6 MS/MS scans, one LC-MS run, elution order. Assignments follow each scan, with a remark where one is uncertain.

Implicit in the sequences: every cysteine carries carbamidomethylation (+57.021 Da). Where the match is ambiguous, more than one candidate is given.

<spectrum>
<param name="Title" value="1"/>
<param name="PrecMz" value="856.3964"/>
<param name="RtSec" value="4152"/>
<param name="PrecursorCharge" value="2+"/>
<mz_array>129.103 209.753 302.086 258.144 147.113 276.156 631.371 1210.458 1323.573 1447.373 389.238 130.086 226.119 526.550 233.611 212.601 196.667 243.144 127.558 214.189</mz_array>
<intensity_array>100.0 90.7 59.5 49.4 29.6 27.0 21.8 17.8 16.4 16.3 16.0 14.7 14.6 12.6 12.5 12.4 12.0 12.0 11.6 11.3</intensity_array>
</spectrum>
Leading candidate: KNYDENAMDELIEK
Chance of being right: 90%
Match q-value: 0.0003
Annotated peaks: {"129.103": "y1-H2O", "258.144": "y2-H2O", "147.113": "y1", "276.156": "y2", "631.371": "y5", "1210.458": "b10", "1323.573": "b11", "389.238": "y3", "130.086": "y1-NH3", "226.119": "b2-NH3", "243.144": "b2"}

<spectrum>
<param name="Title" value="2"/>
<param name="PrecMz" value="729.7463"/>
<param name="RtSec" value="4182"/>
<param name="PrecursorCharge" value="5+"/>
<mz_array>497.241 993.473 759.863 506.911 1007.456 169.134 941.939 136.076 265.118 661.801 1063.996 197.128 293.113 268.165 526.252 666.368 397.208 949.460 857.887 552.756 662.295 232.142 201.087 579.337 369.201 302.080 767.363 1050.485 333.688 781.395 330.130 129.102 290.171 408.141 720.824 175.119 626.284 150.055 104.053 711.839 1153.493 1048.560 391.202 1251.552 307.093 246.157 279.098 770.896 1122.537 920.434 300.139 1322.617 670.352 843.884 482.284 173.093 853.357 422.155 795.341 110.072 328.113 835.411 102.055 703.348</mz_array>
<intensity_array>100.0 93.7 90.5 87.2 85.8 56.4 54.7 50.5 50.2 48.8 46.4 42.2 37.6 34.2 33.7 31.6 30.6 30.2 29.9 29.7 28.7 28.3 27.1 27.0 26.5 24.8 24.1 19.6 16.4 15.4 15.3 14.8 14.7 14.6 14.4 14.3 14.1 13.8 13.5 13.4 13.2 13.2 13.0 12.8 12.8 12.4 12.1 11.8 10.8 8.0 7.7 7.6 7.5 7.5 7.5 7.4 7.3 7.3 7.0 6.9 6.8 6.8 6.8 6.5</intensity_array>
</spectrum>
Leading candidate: YEEMNKPSAPLTSHEPAMIPVAEEPDDSPIHGR
Chance of being right: 99%
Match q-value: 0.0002
Annotated peaks: {"497.241": "y9++", "993.473": "y9", "759.863": "y14++", "506.911": "y14+++", "1007.456": "b18++", "169.134": "int PV-CO", "941.939": "b17++", "136.076": "immonium Y", "265.118": "a2", "661.801": "y12++", "1063.996": "b19++", "197.128": "int PV", "293.113": "b2", "268.165": "int PVA", "526.252": "int PVAEE", "666.368": "y6", "397.208": "int PVAE", "857.887": "b15++", "552.756": "y10-H2O++", "232.142": "y2", "201.087": "int AE", "579.337": "y5", "369.201": "y3", "333.688": "y6++", "781.395": "y7", "330.130": "int AEE", "290.171": "y5++", "175.119": "y1", "626.284": "y11++", "104.053": "immonium M", "391.202": "y7++", "1251.552": "y11", "300.139": "int PAM", "482.284": "y4", "173.093": "int AE-CO", "422.155": "b3", "795.341": "b6", "110.072": "immonium H", "328.113": "int PDD", "102.055": "immonium E"}

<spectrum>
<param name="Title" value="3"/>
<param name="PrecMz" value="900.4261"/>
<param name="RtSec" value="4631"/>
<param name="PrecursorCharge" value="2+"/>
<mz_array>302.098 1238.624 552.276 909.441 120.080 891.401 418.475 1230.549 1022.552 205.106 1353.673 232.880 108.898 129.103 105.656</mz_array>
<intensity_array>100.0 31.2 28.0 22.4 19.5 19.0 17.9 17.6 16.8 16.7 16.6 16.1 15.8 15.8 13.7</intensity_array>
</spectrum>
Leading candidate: LGEDFSELNKDFTER
Chance of being right: 60%
Annotated peaks: {"302.098": "int GED", "1238.624": "y10", "552.276": "y4", "909.441": "y7", "120.080": "immonium F", "891.401": "b8", "1230.549": "b11-H2O"}

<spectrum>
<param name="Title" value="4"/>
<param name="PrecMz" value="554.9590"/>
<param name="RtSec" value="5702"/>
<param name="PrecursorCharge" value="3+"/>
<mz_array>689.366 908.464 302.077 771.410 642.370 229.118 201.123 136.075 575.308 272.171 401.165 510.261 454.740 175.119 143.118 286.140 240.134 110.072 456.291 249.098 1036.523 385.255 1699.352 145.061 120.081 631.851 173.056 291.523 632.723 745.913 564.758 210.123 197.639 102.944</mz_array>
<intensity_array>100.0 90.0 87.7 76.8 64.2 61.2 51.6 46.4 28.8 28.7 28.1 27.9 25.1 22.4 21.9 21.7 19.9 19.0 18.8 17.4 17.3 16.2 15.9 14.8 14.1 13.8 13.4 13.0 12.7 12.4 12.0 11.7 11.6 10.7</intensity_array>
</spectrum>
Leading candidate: DGLDIIQHEWALPR
Chance of being right: 99%
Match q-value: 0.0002; Taxon: Arabidopsis thaliana
Annotated peaks: {"689.366": "y11++", "908.464": "y7", "771.410": "y6", "642.370": "y5", "229.118": "int LD", "201.123": "int LD-CO", "575.308": "y9++", "272.171": "y2", "401.165": "b4", "510.261": "y8-NH3++", "454.740": "y7++", "175.119": "y1", "286.140": "b3", "110.072": "immonium H", "456.291": "y4", "1036.523": "y8", "385.255": "y3", "145.061": "a2", "631.851": "y10++", "173.056": "b2", "745.913": "y12++"}

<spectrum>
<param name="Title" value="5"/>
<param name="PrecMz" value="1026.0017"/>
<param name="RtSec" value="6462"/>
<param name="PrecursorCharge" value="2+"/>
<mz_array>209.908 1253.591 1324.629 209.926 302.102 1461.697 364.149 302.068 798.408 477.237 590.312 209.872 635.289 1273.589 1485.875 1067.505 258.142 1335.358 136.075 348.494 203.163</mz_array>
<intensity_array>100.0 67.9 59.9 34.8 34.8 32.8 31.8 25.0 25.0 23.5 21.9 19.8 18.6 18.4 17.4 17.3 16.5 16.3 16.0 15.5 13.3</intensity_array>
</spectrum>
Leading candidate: TFDLIHAWNTFTETQAR
Chance of being right: 90%
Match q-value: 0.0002
Annotated peaks: {"1253.591": "y10", "1324.629": "y11", "1461.697": "y12", "364.149": "b3", "798.408": "b7", "477.237": "b4", "590.312": "b5", "1067.505": "y9"}

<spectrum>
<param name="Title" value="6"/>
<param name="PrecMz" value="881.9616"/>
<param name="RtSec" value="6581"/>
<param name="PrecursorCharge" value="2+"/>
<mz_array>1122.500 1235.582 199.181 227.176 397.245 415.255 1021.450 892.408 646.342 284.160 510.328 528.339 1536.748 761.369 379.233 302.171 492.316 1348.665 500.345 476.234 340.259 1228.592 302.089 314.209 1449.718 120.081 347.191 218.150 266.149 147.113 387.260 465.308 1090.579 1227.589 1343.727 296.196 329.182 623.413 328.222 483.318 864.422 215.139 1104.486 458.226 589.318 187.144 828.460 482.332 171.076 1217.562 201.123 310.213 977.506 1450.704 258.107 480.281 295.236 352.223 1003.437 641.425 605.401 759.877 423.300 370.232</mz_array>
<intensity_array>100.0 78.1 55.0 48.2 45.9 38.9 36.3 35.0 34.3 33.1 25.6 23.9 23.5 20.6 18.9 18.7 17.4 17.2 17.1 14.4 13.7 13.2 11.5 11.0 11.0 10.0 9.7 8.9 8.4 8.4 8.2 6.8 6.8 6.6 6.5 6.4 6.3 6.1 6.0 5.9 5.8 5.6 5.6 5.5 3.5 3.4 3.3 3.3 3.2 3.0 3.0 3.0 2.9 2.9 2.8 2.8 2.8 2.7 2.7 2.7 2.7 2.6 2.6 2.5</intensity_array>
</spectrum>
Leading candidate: LLSTLLTEMDGLEEAK
Chance of being right: 99%
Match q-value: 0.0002
Annotated peaks: {"1122.500": "y10", "1235.582": "y11", "199.181": "a2", "227.176": "b2", "397.245": "b4-H2O", "415.255": "b4", "1021.450": "y9", "892.408": "y8", "646.342": "y6", "284.160": "int LST-H2O", "510.328": "b5-H2O", "528.339": "b5", "1536.748": "y14", "761.369": "y7", "302.171": "int LST", "1348.665": "y12", "500.345": "a5", "476.234": "y4", "314.209": "b3", "1449.718": "y13", "347.191": "y3", "218.150": "y2", "147.113": "y1", "387.260": "a4", "296.196": "b3-H2O", "329.182": "y3-H2O", "623.413": "b6-H2O", "328.222": "int TLL", "215.139": "int TL", "1104.486": "y10-H2O", "458.226": "y4-H2O", "589.318": "y5", "187.144": "int TL-CO", "1217.562": "y11-H2O", "201.123": "y2-NH3", "310.213": "int TLL-H2O", "1003.437": "y9-H2O", "641.425": "b6", "759.877": "y14-H2O++"}

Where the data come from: The origin of the sample is Arabidopsis thaliana. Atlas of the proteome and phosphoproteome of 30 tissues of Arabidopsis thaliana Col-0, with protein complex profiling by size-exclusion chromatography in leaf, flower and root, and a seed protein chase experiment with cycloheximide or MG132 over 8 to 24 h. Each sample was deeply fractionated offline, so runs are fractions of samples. Sample conditions: strain: Columbia-0; genotype: wild type. Protein digestion was performed with trypsin. The peptide ions were fragmented by HCD; the mass spectrometer was Q Exactive HF.